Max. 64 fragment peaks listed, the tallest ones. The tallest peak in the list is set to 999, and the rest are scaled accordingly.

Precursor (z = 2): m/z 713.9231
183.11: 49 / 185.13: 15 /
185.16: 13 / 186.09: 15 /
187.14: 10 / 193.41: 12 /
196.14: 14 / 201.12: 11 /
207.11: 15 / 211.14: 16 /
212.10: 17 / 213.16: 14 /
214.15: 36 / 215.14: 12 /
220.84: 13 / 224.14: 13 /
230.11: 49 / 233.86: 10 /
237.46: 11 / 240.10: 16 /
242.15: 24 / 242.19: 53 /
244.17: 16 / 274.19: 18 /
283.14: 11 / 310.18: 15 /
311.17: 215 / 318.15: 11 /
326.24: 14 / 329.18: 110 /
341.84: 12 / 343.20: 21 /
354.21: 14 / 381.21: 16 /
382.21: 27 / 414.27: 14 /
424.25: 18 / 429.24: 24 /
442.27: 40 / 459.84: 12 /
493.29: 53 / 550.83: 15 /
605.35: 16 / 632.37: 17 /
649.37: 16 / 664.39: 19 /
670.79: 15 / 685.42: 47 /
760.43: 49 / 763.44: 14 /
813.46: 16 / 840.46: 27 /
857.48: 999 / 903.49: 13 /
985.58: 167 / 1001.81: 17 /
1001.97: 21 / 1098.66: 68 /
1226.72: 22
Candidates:
#1 VTQLKPGAGVVTTR, high, 99%
PTMs: none; Molecular formula: C62H111N19O19; Calculated mass: 1425.8304 Da; Precursor mass error: +0.9 ppm; Share of listed intensity explained: 82%; Organism: Chlorobaculum tepidum; Observed mass: 1425.832 Da
Matched peaks: b2-H2O at 183.11, int(GAG) at 186.09, b2 at 201.12, int(TQ-H2O) at 212.10, int(QL-CO) at 214.15, int(TQ) at 230.11, int(QL) at 242.15, int(LK) at 242.19, int(PGAG) at 283.14, b3-H2O at 311.17, b3 at 329.18, int(TQL) at 343.20, b7-NH3²⁺ at 354.21, int(PGAGV) at 382.21, a4 at 414.27, b4-H2O at 424.25, y9²⁺ at 429.24, b4 at 442.27, y10²⁺ at 493.29, y12-NH3²⁺ at 605.35, y6 at 632.37, y13²⁺ at 664.39, y8 at 760.43, y9-NH3 at 840.46, y9 at 857.48, y10 at 985.58, y11 at 1098.66, y12 at 1226.72

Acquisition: Organism(s): Chlorobaculum tepidum TLS. Recorded for this sample: material: whole cell lysate; time: 40 hours post incubation. Protease for the digest: trypsin. Note that fragmentation was by HCD.